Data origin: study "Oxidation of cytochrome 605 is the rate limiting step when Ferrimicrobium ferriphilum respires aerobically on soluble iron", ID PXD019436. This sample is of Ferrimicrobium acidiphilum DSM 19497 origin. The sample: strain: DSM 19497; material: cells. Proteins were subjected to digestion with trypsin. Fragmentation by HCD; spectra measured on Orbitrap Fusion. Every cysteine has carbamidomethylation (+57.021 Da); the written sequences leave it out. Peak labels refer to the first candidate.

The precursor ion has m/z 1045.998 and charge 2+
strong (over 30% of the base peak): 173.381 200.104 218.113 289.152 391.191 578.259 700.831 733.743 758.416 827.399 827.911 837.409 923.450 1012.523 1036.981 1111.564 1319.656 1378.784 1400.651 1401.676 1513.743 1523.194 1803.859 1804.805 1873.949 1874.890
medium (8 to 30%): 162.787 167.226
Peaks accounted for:
y2 +QA: 218.113
y3 +A: 289.152
y6 +TGM: 578.259
b8: 1012.523
b9 +V: 1111.564
b11 +CE: 1400.651
b11^2: 700.831
b12 +I: 1513.743
y2-H2O: 200.104
b14-H2O^2: 827.399
prec-H2O^2: 1036.981
Putative peptide: LLNELEHYVCEITGMAQA (90%)
Backbone bonds with an ion: 6 of 17
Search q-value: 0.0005
Source protein: glycine dehydrogenase (aminomethyl-transferring) (gcvPB, A0A0D8FXH1)
Residues: 132-149
Organism: Ferrimicrobium acidiphilum
Precursor neutral mass: 2089.981 Da
Cleavage: one end was not made by the enzyme